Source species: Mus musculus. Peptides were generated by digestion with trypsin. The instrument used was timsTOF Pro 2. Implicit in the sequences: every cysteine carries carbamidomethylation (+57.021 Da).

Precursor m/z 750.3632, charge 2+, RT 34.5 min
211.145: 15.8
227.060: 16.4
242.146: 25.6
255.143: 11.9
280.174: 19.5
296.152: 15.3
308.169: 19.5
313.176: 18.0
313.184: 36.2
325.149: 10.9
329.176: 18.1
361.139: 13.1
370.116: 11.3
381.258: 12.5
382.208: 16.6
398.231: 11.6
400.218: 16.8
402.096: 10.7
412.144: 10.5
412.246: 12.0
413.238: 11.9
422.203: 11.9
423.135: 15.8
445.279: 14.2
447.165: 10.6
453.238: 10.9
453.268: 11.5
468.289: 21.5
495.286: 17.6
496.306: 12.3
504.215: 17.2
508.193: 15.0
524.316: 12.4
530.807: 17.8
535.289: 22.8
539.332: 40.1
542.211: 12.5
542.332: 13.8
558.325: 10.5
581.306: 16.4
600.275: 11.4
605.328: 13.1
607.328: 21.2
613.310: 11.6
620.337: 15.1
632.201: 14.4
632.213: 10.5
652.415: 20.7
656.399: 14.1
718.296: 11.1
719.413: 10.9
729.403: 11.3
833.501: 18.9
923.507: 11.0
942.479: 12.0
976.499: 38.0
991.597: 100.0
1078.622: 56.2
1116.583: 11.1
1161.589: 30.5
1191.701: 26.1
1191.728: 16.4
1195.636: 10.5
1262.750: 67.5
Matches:
  ESGCSFLLALM[Oxidation]QK: very likely
Mods: oxidation on M11 | Elemental formula: C64H106N16O21S2 | Calculated mass: 1498.7160 Da | Matched intensity: 5% | Backbone bonds with an ion: 3 of 12 | Organism: Mus musculus | Precursor neutral mass: 1498.712 Da | Residues the ladder does not order: E1-L7, L8-A9, M11-K13
Marked peaks: {"422.203": "y3", "535.289": "y4", "542.332": "y5-CH4SO", "719.413": "y6"}